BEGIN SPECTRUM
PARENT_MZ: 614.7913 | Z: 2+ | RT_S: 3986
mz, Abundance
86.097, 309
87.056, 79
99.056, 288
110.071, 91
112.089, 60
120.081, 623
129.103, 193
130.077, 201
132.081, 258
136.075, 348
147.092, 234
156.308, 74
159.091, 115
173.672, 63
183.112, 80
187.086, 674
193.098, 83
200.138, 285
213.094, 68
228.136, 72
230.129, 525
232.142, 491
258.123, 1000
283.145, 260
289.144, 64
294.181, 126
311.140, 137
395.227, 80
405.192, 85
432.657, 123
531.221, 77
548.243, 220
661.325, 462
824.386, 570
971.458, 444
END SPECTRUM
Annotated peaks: {"232.142": "y2", "548.243": "y5", "661.325": "y6", "824.386": "y7", "971.458": "y8", "258.123": "b2", "405.192": "b3", "531.221": "y5-NH3", "230.129": "a2", "200.138": "IN-CO internal", "228.136": "IN internal", "283.145": "FY-CO internal", "311.140": "FY internal", "86.097": "immonium L/I", "87.056": "immonium N", "120.081": "immonium F", "136.075": "immonium Y", "159.091": "immonium W"}
Possible peptides:
* AWFYINSDGR, 99%
Calculated mass: 1227.5673 Da
Cleavages seen: 5 of 9
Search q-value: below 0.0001
Source protein: Lysozyme (lytC, A0A0H2XFA2)
Position in protein: 89-98
Species: Streptococcus pneumoniae
Neutral mass: 1227.568 Da

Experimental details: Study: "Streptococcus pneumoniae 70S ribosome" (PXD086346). Organism(s): Streptococcus pneumoniae TIGR4. The sample: strain: TIGR4; material: purified 70S ribosome; genotype: wild type; extract: in-gel trypsin digest, three gel slices. The protease here was trypsin. Measured on Q Exactive HF.